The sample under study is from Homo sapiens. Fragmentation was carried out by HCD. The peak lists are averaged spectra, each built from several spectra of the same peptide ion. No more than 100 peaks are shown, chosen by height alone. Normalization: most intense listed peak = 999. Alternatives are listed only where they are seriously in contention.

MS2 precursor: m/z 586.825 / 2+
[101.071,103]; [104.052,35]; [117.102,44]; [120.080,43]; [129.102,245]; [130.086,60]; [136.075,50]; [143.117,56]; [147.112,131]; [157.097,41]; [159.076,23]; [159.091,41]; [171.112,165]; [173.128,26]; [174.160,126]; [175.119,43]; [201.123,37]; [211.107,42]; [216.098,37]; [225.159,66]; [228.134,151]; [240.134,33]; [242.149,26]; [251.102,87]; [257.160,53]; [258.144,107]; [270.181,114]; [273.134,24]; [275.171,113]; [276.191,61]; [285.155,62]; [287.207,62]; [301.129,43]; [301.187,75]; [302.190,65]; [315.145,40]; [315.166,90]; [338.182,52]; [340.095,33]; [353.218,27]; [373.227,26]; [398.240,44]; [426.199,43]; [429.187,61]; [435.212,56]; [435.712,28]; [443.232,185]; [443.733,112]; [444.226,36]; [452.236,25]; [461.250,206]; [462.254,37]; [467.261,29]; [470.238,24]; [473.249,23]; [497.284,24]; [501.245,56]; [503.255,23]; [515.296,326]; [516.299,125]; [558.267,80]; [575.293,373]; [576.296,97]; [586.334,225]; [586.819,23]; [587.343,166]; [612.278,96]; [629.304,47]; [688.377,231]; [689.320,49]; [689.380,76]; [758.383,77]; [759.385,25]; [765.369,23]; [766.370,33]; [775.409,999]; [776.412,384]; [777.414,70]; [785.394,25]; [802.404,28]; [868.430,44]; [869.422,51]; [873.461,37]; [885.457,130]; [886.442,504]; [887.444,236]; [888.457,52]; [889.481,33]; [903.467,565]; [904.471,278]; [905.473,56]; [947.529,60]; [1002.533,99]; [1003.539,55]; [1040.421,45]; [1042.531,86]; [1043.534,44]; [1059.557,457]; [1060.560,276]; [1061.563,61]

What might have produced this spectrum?
LGVQSINWQK (confidence 99%)

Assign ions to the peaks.
775.409: y6, 903.467: y7, 886.442: y7-NH3, 1059.557: y9, 776.412: y6 isotope, 575.293: y4, 904.471: y7 isotope, 1060.560: y9 isotope, 129.102: y1-H2O, 887.444: y7-NH3 isotope, 688.377: y5, 461.250: y3, 443.232: y7-H2O++, 171.112: b2, 228.134: int. VQ, 147.112: y1, 885.457: y7-H2O, 270.181: b3, 275.171: y2, 443.733: y7-H2O++ isotope, 258.144: y2-NH3, 101.071: imm. Q, 1002.533: y8, 576.296: y4 isotope, 315.166: int. VQS, 1042.531: y9-NH3, 558.267: y4-NH3, 758.383: y6-NH3, 689.380: y5 isotope, 777.414: y6 2nd isotope, 285.155: int. GVQ, 429.187: int. NWQ, 1061.563: y9 2nd isotope, 130.086: y1-NH3, 143.117: a2, 905.473: y7 2nd isotope, 501.245: int. SINW, 1003.539: y8 isotope, 257.160: y2-H2O, 888.457: y7-NH3 2nd isotope, 398.240: b4, 1043.534: y9-NH3 isotope, 301.129: int. NW, 159.091: imm. W, 157.097: int. GV, 315.145: int. WQ, 201.123: int. SI, 462.254: y3 isotope, 216.098: int. QS, 444.226: y3-NH3, 467.261: b5-H2O, 173.128: int. SI-CO, 759.385: y6-NH3 isotope, 452.236: y7++, 273.134: int. NW-CO, 586.819: p++

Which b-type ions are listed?
b2, b3 and b4.

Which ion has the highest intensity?
The peak at m/z 775.409 is assigned to y6, which represents the last 6 residues (SINWQK), charge 1+.